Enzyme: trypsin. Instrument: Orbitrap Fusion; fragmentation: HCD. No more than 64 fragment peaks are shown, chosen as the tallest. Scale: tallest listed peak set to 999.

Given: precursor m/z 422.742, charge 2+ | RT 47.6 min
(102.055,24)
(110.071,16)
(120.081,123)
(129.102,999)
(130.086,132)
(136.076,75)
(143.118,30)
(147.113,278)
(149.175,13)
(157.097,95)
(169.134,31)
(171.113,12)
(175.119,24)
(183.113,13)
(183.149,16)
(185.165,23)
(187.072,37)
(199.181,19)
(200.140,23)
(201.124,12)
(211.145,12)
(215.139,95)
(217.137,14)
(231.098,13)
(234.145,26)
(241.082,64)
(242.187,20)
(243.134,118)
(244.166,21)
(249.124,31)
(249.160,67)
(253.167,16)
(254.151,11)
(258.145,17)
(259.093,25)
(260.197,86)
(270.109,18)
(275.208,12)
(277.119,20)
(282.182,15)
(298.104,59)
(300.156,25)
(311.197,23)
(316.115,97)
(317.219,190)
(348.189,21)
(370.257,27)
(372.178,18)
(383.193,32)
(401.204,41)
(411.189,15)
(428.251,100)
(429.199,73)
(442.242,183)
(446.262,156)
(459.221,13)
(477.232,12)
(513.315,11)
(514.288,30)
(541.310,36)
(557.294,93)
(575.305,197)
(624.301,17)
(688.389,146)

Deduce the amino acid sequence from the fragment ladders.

The precursor ion (m/z 422.742, charge 2+) has a neutral mass of 843.469 Da.

The y series is read from the C-terminus and starts from water plus a proton (19.018):
y1 147.113: +128.095 = K
y2 260.197: +113.084 = L/I
y3 317.219: +57.022 = G
y4 446.262: +129.043 = E
y5 575.305: +129.043 = E
y6 688.389: +113.084 = L/I
Going from the last y ion to the whole peptide (MH+): 156.09 = possibly R, or G + V (order not shown)

That gives [gap 156.09]LEEGLK; these steps do not settle the rest. Each L may be isoleucine.

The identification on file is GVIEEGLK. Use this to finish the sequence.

- GV: calculated 156.090, observed 156.09
The peptide's calculated mass is 843.470 Da.

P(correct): 99%
Fragment assignments: a2 (129.102); y1 (147.113); y5 (575.305); y3 (317.219); y4 (446.262); y6 (688.389); y1-NH3 (130.086); IE internal (243.134); y4-H2O (428.251); EEG internal (316.115); b2 (157.097); IE-CO internal (215.139); y5-H2O (557.294); y2 (260.197); IEEG internal (429.199); EE-H2O internal (241.082); EEG-H2O internal (298.104); EG internal (187.072); GL-CO internal (143.118); EE internal (259.093); EGL internal (300.156); immonium E (102.055); a3 (242.187); IEE internal (372.178); EE-CO internal (231.098); GL internal (171.113)